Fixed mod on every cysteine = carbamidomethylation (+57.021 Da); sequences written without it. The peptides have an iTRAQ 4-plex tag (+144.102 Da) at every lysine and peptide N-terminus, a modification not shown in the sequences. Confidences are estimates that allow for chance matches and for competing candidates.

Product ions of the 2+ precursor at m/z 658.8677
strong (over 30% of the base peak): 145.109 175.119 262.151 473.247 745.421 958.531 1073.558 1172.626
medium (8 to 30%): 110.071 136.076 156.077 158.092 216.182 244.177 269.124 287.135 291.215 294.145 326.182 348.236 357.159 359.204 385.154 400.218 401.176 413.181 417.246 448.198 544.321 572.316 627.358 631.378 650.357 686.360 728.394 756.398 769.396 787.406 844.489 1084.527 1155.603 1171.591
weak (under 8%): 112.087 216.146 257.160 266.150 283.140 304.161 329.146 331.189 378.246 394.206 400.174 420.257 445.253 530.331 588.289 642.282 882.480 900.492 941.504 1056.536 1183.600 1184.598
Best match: VDNVNTIIER (prob. 99%)
Formula: C53[13C]3H97N16[15N]O19
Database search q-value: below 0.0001
Protein: Spectrin beta chain (Sptb, Q3UGX2)
Measured neutral mass: 1315.721 Da
Fragment matches: 175.119 -> y1 | 304.161 -> y2 | 417.246 -> y3 | 530.331 -> y4 | 631.378 -> y5 | 745.421 -> y6 | 844.489 -> y7 | 958.531 -> y8 | 1073.558 -> y9 | 244.177 -> b1 | 359.204 -> b2 | 473.247 -> b3 | 572.316 -> b4 | 686.360 -> b5 | 787.406 -> b6 | 900.492 -> b7 | 158.092 -> y1-NH3 | 287.135 -> y2-NH3 | 400.218 -> y3-NH3 | 728.394 -> y6-NH3 | 941.504 -> y8-NH3 | 1056.536 -> y9-NH3 | 769.396 -> b6-H2O | 882.480 -> b7-H2O | 216.182 -> a1 | 445.253 -> a3 | 544.321 -> a4 | 650.357 -> precursor-NH3²⁺ | 329.146 -> internal-DNV | 112.087 -> imm. R-NH3 | 145.109 -> intact tag

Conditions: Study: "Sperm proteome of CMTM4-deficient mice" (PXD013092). Organism: Mus musculus. Recorded for this sample: material: sperm; itraq mix: Cmtm4 knockout and wild type. The sample was digested using trypsin. Data acquired on Q Exactive.